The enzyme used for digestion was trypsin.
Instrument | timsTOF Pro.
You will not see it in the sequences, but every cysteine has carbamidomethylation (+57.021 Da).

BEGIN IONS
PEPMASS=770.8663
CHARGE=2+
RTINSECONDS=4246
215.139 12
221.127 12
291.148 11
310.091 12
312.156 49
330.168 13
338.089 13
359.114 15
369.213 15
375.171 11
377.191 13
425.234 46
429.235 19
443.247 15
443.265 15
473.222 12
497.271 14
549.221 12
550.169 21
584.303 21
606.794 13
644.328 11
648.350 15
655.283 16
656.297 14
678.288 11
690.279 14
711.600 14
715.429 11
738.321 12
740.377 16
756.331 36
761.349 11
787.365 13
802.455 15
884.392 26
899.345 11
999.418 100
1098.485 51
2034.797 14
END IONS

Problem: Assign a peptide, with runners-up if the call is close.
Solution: {"DITIVDQTGYEMR": "99%"}

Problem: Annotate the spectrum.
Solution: 215.139 internal IT | 312.156 b3-H2O | 330.168 b3 | 425.234 b4-H2O | 429.235 internal TIVD | 443.247 b4 | 655.283 y5 | 738.321 y6-H2O | 756.331 y6 | 884.392 y7 | 999.418 y8 | 1098.485 y9

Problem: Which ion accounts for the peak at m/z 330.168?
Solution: Assignment for m/z 330.168: b3, i.e. the first 3 residues (DIT), charge 1+.

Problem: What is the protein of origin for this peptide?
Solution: Replication factor A protein 1 (ssb1, Q92372), residues 340 to 352.

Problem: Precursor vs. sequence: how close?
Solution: Error in ppm: -3.8 (calculated m/z 770.8692).

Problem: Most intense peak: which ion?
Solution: You are looking at y8 at m/z 999.418, which corresponds to the last 8 residues (DQTGYEMR), charge 1+.